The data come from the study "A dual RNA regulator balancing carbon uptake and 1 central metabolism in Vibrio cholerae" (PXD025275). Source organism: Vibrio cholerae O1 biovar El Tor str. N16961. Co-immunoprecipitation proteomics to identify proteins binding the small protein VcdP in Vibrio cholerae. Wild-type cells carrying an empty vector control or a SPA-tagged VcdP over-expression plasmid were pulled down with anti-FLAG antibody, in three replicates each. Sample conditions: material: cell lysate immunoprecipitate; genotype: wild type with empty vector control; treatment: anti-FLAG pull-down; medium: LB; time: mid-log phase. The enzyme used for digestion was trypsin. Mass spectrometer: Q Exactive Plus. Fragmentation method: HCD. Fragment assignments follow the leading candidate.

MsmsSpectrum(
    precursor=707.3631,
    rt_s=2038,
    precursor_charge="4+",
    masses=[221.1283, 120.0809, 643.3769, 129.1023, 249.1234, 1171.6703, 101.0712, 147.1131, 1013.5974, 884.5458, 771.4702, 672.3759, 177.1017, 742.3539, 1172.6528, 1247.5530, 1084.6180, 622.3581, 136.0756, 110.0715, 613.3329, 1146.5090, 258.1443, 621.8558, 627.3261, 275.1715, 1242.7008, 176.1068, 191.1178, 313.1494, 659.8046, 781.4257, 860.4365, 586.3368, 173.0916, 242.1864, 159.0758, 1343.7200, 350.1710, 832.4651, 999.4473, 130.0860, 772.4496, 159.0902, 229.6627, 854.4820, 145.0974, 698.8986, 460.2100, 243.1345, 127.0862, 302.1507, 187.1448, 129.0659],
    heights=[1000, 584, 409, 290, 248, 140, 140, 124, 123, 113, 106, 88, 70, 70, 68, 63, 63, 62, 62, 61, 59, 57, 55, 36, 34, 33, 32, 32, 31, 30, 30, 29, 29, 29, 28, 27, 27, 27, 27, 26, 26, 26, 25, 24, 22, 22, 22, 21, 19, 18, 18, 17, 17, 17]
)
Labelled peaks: {"147.1131": "y1 +K", "275.1715": "y2 +Q", "643.3769": "y6", "771.4702": "y7 +K", "884.5458": "y8 +L", "1013.5974": "y9 +E", "1171.6703": "y11 +SA", "586.3368": "y11++", "1242.7008": "y12 +A", "621.8558": "y12++", "672.3759": "y13++ +T", "781.4257": "y15++ +FA", "249.1234": "b2 +TF", "350.1710": "b3 +T", "742.3539": "b13++", "129.1023": "y1-H2O", "130.0860": "y1-NH3", "258.1443": "y2-NH3", "698.8986": "y14-H2O++", "1146.5090": "b10-H2O", "1247.5530": "b11-H2O", "221.1283": "a2", "145.0974": "int. AT-CO", "159.0758": "int. AS", "173.0916": "int. AT", "242.1864": "int. LK", "243.1345": "int. EL", "101.0712": "Q immonium", "110.0715": "H immonium", "120.0809": "F immonium"}
Rank 1: TFTFQHLDSSTFATASAELKPATVQK, very strong, 99%
Molecular formula: C127H196N32O41 | Calculated monoisotopic mass: 2825.4236 Da | Bonds covered: 12 of 25 | Source protein: Outer membrane protein OmpA (VC_2213, H9L4R9) | Location: 201-226 | Order not shown by the fragments: T1-F2, F4-T11, F12-A13, S16-A17, P21-V24